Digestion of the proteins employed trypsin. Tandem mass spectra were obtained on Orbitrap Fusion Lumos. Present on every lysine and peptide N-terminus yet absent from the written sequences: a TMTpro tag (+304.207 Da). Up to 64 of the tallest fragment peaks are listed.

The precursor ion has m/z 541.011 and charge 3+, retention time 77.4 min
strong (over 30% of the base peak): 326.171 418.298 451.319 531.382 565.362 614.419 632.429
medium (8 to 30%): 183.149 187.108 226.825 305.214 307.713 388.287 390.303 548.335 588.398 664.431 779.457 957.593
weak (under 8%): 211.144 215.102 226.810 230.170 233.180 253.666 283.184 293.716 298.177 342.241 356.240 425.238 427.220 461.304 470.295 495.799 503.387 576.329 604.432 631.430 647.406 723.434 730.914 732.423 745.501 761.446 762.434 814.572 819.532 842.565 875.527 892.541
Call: LLTPIDVNK
Conf.: almost certain, 99%
Not ruled out: n/a
Modified residues: only the fixed ones | Elemental formula: C62[13C]14H131N13[15N]4O20 | Calculated monoisotopic mass: 1620.0107 Da | Intensity explained: 82% | Bonds covered: 8 of 8 | Neutral mass: 1620.011 Da
Peaks accounted for: internal-PI-CO (183.149); internal-DV-CO (187.108); internal-PI (211.144); internal-DV (215.102); y2^2 (283.184); whole tag (305.214); internal-PID (326.171); a1 (390.303); b1 (418.298); internal-PIDV (425.238); internal-TPID (427.220); y1 (451.319); a2 (503.387); b2 (531.382); y2-NH3 (548.335); y2 (565.362); a3 (604.432); b3-H2O (614.419); b3 (632.429); y3-NH3 (647.406); y3 (664.431); y4-H2O (761.446); y4-NH3 (762.434); y4 (779.457); a5 (814.572); b5 (842.565); y5 (892.541); b6 (957.593)